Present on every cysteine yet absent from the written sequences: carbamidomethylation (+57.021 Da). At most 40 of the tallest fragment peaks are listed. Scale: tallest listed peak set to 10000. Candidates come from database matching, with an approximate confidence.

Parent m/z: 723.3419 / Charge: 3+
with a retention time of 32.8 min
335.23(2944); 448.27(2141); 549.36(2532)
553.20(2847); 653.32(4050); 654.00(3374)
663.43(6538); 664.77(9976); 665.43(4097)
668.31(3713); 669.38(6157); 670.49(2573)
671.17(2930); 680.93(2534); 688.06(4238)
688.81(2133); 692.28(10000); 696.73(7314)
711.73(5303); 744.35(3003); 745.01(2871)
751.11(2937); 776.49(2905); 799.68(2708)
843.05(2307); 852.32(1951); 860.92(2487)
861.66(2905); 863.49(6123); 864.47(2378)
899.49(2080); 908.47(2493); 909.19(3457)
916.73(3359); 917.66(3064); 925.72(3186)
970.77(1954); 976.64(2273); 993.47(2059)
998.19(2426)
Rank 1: SACSFDPEVAQLSINTICR
Match confidence: 99%
Modified residues: only the fixed ones
Calculated monoisotopic mass: 2167.0038 Da
Precursor mass error: +0.0 ppm
Matched intensity: 46%
Backbone bonds with an ion: 10 of 18
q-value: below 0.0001
Measured neutral mass: 2167.004 Da
Fragment annotation: 335.23 (y2), 448.27 (y3), 549.36 (y4), 663.43 (y5), 776.49 (y6), 863.49 (y7), 976.64 (y8), 751.11 (y13++), 925.72 (y16++), 668.31 (b6), 993.47 (b9), 653.32 (b12++), 696.73 (b13++), 860.92 (b16++), 799.68 (y14-H2O++), 688.06 (b13-H2O++), 908.47 (b17-H2O++), 553.20 (b5 or y9++), 864.47 (y7 13C)

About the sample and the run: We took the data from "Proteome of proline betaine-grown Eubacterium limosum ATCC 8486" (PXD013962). This sample is of Eubacterium limosum origin. Sample conditions: strain: ATCC 8486; material: cells; medium: defined medium with 50 mM proline betaine; treatment: growth substrate proline betaine. The peptides result from digestion with trypsin. Note that the instrument was Orbitrap Fusion. Expect fragment mass errors of up to 0.5 m/z.